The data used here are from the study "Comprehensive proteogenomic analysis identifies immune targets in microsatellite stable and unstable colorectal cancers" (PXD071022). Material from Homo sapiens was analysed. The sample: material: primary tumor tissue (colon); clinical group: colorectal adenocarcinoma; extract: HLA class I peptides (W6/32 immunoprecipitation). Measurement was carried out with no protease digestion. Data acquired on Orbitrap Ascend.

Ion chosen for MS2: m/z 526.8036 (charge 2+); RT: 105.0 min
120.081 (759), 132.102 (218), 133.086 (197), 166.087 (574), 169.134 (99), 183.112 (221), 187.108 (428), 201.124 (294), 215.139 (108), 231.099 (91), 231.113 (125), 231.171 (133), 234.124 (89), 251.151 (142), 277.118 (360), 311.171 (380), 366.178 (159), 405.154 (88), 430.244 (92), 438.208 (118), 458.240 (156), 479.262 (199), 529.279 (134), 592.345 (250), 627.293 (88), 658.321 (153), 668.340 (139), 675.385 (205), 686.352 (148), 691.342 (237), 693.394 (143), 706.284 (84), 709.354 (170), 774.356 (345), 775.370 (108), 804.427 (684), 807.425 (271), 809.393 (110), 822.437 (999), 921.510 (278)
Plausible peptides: {"IHDILTEVL": "fair", "LHDIITEVI": "speculative"}
Assignments, assuming the first: y(1) (132.102); y(2) (231.171); b(2) (251.151); b(3) (366.178); b(4) (479.262); b(5) (592.345); b(6)-H2O (675.385); b(6) (693.394); b(7)-H2O (804.427); b(7) (822.437); b(8) (921.510)